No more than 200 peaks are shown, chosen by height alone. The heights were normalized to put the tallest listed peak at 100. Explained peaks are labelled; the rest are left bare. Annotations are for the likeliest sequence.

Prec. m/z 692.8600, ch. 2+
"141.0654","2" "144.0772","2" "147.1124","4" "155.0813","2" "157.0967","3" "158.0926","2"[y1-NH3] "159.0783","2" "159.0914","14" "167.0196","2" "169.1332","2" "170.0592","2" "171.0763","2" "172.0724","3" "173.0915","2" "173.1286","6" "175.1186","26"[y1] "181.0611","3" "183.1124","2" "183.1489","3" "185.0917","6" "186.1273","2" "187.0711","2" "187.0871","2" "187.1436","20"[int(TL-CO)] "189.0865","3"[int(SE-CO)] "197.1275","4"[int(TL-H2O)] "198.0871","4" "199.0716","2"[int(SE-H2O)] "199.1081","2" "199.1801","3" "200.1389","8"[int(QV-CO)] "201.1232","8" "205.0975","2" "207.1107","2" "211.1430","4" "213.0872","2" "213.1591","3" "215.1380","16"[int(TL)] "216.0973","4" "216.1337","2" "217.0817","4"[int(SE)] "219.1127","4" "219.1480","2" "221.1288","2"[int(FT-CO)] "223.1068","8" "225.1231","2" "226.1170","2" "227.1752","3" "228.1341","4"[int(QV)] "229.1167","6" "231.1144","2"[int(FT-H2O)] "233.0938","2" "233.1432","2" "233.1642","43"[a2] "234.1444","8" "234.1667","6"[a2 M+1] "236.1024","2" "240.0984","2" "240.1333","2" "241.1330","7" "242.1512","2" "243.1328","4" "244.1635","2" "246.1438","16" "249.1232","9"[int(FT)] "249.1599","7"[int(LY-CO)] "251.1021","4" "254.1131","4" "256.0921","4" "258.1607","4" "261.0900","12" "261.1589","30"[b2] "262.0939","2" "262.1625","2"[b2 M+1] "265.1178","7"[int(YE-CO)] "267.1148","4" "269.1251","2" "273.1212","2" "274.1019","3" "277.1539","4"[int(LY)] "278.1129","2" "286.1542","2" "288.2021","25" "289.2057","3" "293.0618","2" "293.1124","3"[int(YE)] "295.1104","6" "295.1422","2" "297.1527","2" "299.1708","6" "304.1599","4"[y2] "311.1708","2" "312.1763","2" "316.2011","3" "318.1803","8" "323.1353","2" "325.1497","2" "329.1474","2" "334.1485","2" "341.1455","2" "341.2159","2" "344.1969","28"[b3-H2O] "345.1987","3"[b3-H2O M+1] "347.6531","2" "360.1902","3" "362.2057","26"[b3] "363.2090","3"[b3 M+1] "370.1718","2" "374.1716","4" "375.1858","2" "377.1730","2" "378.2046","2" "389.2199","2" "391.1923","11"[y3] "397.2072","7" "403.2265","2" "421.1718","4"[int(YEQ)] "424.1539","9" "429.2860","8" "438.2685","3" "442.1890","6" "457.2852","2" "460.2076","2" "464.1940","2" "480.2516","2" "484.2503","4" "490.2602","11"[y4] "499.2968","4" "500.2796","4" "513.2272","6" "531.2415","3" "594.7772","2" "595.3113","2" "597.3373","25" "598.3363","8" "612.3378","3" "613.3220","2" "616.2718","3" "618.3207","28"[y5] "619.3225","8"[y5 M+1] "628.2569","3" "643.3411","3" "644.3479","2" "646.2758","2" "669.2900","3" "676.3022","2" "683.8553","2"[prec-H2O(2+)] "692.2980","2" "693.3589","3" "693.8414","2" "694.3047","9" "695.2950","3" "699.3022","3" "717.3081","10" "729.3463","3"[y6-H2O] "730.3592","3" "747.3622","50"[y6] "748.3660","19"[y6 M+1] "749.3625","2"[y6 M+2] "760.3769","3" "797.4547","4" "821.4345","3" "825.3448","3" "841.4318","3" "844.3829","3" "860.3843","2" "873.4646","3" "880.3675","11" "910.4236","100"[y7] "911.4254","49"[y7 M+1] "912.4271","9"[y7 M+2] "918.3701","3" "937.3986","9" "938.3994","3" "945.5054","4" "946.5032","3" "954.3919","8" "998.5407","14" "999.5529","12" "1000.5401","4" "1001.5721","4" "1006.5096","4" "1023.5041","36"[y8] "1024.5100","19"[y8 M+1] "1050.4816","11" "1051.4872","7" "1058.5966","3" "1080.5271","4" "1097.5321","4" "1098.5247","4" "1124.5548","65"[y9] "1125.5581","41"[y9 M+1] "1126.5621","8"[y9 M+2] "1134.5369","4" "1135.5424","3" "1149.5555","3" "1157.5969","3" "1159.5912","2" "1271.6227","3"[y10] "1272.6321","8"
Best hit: LFTLYEQVSER [secure, 99%]
PTMs: none
Chemical formula: C63H97N15O20
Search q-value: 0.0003
Measured neutral mass: 1383.705 Da
Residues the ladder does not order: none

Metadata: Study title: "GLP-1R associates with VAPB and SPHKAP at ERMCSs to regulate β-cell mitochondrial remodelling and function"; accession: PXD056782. The analysed material came from Rattus norvegicus. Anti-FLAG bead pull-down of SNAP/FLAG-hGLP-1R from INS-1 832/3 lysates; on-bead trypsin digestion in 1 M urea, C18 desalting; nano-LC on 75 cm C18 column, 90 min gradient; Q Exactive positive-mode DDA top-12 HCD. Conditions of this sample: material: beta cell line (insulinoma cells); extract: anti-FLAG co-immunoprecipitate, on-bead tryptic digest. Digest: trypsin. Instrument: Q Exactive; fragmentation: HCD.